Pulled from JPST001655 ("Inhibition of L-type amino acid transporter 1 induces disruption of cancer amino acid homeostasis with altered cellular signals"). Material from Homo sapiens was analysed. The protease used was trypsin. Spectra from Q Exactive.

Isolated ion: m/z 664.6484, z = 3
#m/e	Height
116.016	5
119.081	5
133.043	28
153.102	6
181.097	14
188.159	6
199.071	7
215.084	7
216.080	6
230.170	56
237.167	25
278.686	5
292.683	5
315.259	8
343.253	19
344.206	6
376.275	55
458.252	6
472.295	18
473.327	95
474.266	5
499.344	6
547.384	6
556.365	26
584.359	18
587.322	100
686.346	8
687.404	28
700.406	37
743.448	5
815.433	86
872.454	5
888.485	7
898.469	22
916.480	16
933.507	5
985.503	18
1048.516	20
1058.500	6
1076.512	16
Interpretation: (tmt)-LEDLDTC(cam)MMT(ph)PK(tmt) 99%
Elemental formula: C75[13C]8H141N16[15N]2O29PS3 | Calculated monoisotopic mass: 1990.9221 Da | Precursor mass error: +0.7 ppm | Intensity explained: 83% | Protein match: F-actin-uncapping protein LRRC16A (CARMIL1, Q5VZK9) | Protein positions: 907-918 | Residues the ladder does not order: M8-T10
Fragment ions: 376.275 (y1), 473.327 (y2), 237.167 (y2^2), 343.253 (b1), 472.295 (b2), 587.322 (b3), 700.406 (b4), 815.433 (b5), 916.480 (b6), 1076.512 (b7), 556.365 (y3-98), 278.686 (y3-98^2), 687.404 (y4-98), 344.206 (y4-98^2), 898.469 (b6-18), 1058.500 (b7-18), 315.259 (a1), 888.485 (a6), 1048.516 (a7), 133.043 (Imm-C(cam)), 230.170 (cleaved tag)